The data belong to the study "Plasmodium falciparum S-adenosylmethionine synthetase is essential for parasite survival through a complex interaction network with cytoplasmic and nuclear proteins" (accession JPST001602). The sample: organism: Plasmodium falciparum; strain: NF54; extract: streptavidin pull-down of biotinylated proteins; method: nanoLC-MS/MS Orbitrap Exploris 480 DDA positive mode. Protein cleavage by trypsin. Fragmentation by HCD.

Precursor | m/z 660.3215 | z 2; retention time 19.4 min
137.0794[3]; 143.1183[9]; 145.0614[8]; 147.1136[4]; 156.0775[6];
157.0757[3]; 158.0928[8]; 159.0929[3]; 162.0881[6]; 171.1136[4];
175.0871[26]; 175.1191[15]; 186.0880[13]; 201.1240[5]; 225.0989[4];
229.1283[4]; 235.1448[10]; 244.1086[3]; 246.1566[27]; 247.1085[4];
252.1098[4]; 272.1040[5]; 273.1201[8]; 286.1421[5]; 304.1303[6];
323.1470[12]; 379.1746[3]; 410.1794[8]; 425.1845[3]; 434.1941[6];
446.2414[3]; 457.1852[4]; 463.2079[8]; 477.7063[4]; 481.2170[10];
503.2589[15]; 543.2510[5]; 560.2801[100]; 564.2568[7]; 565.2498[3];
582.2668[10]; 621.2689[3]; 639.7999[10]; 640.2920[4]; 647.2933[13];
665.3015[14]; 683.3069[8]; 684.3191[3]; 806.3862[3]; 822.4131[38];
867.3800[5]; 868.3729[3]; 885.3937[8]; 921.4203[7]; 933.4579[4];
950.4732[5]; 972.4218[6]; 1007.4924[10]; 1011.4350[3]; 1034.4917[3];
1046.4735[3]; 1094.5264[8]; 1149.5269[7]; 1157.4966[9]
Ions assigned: 147.1136 is y1; 806.3862 is y7; 921.4203 is y8; 1034.4917 is y9; 1149.5269 is y10; 171.1136 is b2; 286.1421 is b3; 143.1183 is a2
Assignment: GLDIDDSEEAKK
Estimated confidence: about even, 60%
Precursor neutral mass: 1318.628 Da